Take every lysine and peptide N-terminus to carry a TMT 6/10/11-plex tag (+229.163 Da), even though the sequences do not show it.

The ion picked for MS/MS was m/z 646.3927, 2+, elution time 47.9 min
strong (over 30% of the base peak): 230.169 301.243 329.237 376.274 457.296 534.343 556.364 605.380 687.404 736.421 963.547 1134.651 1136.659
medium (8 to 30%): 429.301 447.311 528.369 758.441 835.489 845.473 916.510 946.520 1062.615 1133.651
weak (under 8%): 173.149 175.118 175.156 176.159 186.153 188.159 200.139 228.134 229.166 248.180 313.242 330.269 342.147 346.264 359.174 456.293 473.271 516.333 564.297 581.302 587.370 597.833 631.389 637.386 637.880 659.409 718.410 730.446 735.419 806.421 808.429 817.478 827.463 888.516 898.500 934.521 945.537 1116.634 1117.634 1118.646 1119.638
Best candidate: VQVMASAK [very strong, 99%]
Modifications: only the fixed ones
Theoretical neutral mass: 1290.7735 Da
Mass error: -2.1 ppm
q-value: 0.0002
Measured neutral mass: 1290.771 Da
Residues the ladder does not order: none
Fragment matches: 230.169 tag ion, 457.296 b2, 329.237 b1, 736.421 y5, 963.547 y7, 556.364 b3, 605.380 y4, 301.243 a1, 687.404 b4, 534.343 y3, 376.274 y1, 835.489 y6, 758.441 b5, 447.311 y2, 845.473 b6, 528.369 a3, 946.520 y7-NH3, 916.510 b7, 429.301 a2, 637.880 precursor-NH3++, 898.500 b7-H2O, 228.134 internal QV, 659.409 a4, 945.537 y7-H2O, 817.478 y6-H2O, 200.139 internal QV-CO, 827.463 b6-H2O, 730.446 a5, 637.386 precursor-H2O++, 888.516 a7, 359.174 internal QVM, 587.370 y4-H2O, 516.333 y3-H2O, 718.410 y5-H2O, 473.271 y7-H2O++

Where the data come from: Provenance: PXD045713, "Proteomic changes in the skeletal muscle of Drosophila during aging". The sample is from Drosophila melanogaster. The study asks how the skeletal muscle proteome of Drosophila changes with age, as part of work on the ubiquitin-conjugating enzyme UBE2D/eff in proteostasis. Thoraces from young (1-week) and old (8-week) male w1118 flies (5 biological replicates each) were TMT-labelled, pooled and fractionated, so every run holds all samples. Experimental condition: run type: fraction series; strain: w1118; material: thorax (skeletal muscle), male; mixed conditions: age 1 week and 8 weeks; fraction: 5. Protease: trypsin. Fragment spectra were generated by HCD and measured on Orbitrap Fusion.